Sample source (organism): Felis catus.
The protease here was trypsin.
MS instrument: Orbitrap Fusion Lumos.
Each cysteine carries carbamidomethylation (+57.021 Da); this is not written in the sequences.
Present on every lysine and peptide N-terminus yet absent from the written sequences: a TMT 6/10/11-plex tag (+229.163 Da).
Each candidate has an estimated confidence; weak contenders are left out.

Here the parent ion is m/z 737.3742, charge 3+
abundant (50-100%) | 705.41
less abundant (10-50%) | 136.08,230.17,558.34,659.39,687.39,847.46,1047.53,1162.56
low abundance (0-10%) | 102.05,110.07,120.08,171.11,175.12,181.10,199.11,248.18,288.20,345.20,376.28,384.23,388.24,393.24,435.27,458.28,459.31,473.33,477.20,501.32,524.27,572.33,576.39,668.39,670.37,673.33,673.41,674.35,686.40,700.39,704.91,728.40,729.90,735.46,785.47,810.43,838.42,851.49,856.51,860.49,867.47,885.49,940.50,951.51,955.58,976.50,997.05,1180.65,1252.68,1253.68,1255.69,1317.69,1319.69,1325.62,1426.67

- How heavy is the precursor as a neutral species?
  2209.101 Da, the result of (m/z minus 1.00728) times 3.

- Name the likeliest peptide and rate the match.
  GTIGEPTYDAEFQHFLR
Probability: 99%
Alternatives: none in contention

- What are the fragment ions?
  {"687.39": "b5", "1162.56": "y9", "558.34": "b4", "230.17": "cleaved tag", "659.39": "a5", "847.46": "y6", "1047.53": "y8", "136.08": "Y immonium", "885.49": "b7", "477.20": "internal-PTYD", "976.50": "y7", "1325.62": "y10", "501.32": "b3", "388.24": "b2", "572.33": "y4", "867.47": "b7-H2O", "175.12": "y1", "473.33": "a3", "435.27": "y3", "700.39": "y5", "110.07": "H immonium", "181.10": "internal-PT-H2O", "199.11": "internal-PT", "1426.67": "y11", "120.08": "F immonium", "171.11": "internal-IG", "524.27": "y8^2", "288.20": "y2", "102.05": "E immonium"}

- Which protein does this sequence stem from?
  AAA+ ATPase domain-containing protein (DYNC1H1, A0ABI7XU61), residues 3894 to 3910.

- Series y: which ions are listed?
  y1, y2, y3, y4, y5, y6, y7, y8, y9, y10 and y11.

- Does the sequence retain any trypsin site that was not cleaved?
  No missed cleavages.